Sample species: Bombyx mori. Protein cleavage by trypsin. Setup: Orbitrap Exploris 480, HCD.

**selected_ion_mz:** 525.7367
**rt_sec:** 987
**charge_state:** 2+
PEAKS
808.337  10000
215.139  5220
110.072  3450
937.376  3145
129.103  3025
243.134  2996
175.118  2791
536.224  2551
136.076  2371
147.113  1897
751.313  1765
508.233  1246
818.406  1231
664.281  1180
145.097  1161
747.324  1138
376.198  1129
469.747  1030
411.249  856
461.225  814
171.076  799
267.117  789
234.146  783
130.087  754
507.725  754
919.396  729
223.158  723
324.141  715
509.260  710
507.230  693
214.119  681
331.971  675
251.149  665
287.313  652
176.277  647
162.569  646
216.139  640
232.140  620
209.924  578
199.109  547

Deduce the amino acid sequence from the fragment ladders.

The neutral mass calculated from the precursor m/z 525.7367 and charge 2+ is 1049.459 Da.

Take water plus a proton (19.018) as the start and read the y series from the C-terminus:
y1 175.118: +156.100 = R
y? 536.224: +361.106 = residues not identified by this step
y? 664.281: +128.057 = Q
y? 751.313: +87.032 = S
y? 808.337: +57.024 = G
y? 937.376: +129.039 = E
Subtracting the last y ion from MH+: 113.09 = L/I

The steps fix LEGSQ[361.106 Da]R, where a mass stands for residues that they leave open. I and L are not distinguished.

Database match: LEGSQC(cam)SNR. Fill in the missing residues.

- C(cam)SN: calculated 361.106, observed 361.106
Peptide mass: 1049.456 Da (calculated).

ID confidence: 0.99
Identified fragments: y1 = 175.118 | y4 = 536.224 | y5 = 664.281 | y6 = 751.313 | y7 = 808.337 | y8 = 937.376 | b2 = 243.134 | a2 = 215.139